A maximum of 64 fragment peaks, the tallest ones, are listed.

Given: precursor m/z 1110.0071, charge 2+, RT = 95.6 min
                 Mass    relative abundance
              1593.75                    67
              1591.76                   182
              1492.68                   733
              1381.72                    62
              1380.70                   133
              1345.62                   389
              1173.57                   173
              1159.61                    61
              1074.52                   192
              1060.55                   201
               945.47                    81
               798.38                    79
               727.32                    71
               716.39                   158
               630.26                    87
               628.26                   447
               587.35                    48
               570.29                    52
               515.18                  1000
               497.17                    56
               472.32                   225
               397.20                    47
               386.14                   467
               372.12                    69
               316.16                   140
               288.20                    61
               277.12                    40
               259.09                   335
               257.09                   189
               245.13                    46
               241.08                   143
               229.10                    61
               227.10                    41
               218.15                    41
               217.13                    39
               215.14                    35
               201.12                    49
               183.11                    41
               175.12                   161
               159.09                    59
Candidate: C(pyrocam)LEELVFGDVENDEDALLR
Est. probability: 0.40
Runners-up: another sequence or form 0.60
Precursor neutral mass: 2218.000 Da
Fragment annotation: b4 (515.18), y13 (1492.68), b3 (386.14), b5 (628.26), y12 (1345.62), int(EE) (259.09), y4 (472.32), y9 (1074.52), b2 (257.09), y14 (1591.76), y10 (1173.57), y1 (175.12), y6 (716.39), int(EE-H2O) (241.08), y8 (945.47), b6 (727.32), y2 (288.20), a2 (229.10), b4-H2O (497.17), y5 (587.35)

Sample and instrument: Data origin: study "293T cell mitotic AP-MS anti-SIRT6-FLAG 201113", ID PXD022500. Biological source: Homo sapiens. The sample: strain: HEK293T; material: cells; treatment: paclitaxel (mitotic arrest); time: mitosis; medium: DMEM with 10% fetal bovine serum; extract: anti-FLAG immunoprecipitation, in-gel digest. Enzymatic digestion was performed using trypsin. MS2 spectra: HCD, acquired on Q Exactive HF.